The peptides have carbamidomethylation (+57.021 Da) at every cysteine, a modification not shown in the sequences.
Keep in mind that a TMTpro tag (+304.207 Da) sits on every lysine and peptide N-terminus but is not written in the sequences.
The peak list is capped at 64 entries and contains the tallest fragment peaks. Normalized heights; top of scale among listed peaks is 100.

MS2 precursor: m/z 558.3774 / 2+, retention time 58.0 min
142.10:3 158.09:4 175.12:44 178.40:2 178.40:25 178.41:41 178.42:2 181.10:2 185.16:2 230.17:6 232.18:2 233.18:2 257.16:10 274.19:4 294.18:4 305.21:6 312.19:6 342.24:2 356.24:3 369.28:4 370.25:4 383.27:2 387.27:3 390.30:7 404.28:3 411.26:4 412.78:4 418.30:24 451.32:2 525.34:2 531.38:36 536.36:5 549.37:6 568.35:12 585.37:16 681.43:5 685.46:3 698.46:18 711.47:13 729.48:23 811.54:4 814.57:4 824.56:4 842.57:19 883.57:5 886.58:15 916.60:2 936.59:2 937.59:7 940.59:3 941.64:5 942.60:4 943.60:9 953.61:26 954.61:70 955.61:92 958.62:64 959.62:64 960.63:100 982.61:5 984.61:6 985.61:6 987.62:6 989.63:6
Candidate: ILPTLVR
Estimated confidence: firm
Modifications: only the fixed ones; Chemical formula: C46[13C]7H95N11[15N]2O12; Calculated monoisotopic mass: 1114.7399 Da; Error: +0.3 ppm; Bonds covered: 5 of 6; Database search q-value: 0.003; Neutral mass: 1114.740 Da; Order not shown by the fragments: P3-T4
Fragment annotation: 175.12 is y1 | 274.19 is y2 | 387.27 is y3 | 585.37 is y5 | 698.46 is y6 | 418.30 is b1 | 531.38 is b2 | 729.48 is b4 | 842.57 is b5 | 941.64 is b6 | 158.09 is y1-NH3 | 257.16 is y2-NH3 | 370.25 is y3-NH3 | 568.35 is y5-NH3 | 681.43 is y6-NH3 | 711.47 is b4-H2O | 824.56 is b5-H2O | 390.30 is a1 | 814.57 is a5 | 549.37 is precursor-H2O++ | 294.18 is int. LPT-H2O | 312.19 is int. LPT | 411.26 is int. PTLV | 305.21 is tag ion

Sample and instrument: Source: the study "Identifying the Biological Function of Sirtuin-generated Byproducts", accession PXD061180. Source species: Homo sapiens. Digestion was done with trypsin. The instrument in this experiment was Orbitrap Fusion Lumos; ions were fragmented by HCD.